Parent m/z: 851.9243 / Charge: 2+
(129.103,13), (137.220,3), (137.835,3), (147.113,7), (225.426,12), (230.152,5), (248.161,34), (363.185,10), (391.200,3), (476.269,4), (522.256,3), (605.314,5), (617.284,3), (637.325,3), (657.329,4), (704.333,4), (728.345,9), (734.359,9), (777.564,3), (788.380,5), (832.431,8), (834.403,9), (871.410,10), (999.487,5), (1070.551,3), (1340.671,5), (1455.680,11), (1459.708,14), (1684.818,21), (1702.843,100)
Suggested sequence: KDFNQAKHEEIDTK (0.99)
Theoretical neutral mass: 1701.8322 Da
Error: +1.1 ppm
Intensity explained: 78%
Bond coverage: 11 of 13
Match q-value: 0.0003
Order not shown by the fragments: K1-D2, N4-Q5
Ion assignments:
precursor+	1702.843
y2+	248.161
y12+	1459.708
y1-H2O+	129.103
b12+	1455.680
y3+	363.185
y7+	871.410
b12++	728.345
y6+	734.359
b7+	832.431
y1+	147.113
b11+	1340.671
y5+	605.314
y2-H2O+	230.152
y4+	476.269
b6+	704.333
y9+	1070.551
b3+	391.200

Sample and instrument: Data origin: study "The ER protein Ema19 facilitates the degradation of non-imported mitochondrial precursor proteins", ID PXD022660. Species in the dataset: Chlamydomonas reinhardtii and Saccharomyces cerevisiae. Recorded for this sample: material: cell lysate; medium: full medium with 2% glucose; extract: GFP-Trap co-immunoprecipitation, on-bead tryptic digest. Proteins were digested with trypsin. Tandem mass spectra were obtained on Q Exactive HF. Note that fragments of known charge are reported as if singly charged.